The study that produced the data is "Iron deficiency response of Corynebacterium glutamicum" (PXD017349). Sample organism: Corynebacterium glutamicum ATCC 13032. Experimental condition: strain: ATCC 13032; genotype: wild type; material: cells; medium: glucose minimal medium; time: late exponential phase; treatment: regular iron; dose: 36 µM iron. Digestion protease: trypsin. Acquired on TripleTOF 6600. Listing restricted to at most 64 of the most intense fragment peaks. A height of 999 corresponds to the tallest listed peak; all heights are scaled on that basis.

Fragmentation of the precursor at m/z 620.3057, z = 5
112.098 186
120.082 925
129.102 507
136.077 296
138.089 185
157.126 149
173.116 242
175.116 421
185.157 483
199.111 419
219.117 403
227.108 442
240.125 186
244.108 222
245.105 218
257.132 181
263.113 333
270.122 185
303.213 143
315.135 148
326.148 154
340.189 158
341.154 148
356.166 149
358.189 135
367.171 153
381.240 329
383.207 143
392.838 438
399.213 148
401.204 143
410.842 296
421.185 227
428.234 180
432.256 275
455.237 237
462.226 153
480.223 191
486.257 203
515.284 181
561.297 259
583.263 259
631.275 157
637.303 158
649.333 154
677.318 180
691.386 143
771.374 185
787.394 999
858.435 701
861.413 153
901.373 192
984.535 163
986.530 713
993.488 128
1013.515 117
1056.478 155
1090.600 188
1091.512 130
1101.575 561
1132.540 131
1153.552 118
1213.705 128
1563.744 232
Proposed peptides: {"VLADTYPELNEAFAFDSIDKAPEEKER": "90%"}
Modifications: none
Elemental formula: C138H209N33O48
Monoisotopic mass: 3096.4928 Da
Error: -0.2 ppm
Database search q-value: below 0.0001
Protein: Elongation factor Tu (tuf, P42439)
Location: 35-61
Fragment annotation:
  175.116 y1
  432.256 y3
  561.297 y4
  787.394 y6
  858.435 y7
  986.530 y8
  1101.575 y9
  1563.744 y13
  340.189 int. PEL
  401.204 int. LADT
  120.082 imm. F
  136.077 imm. Y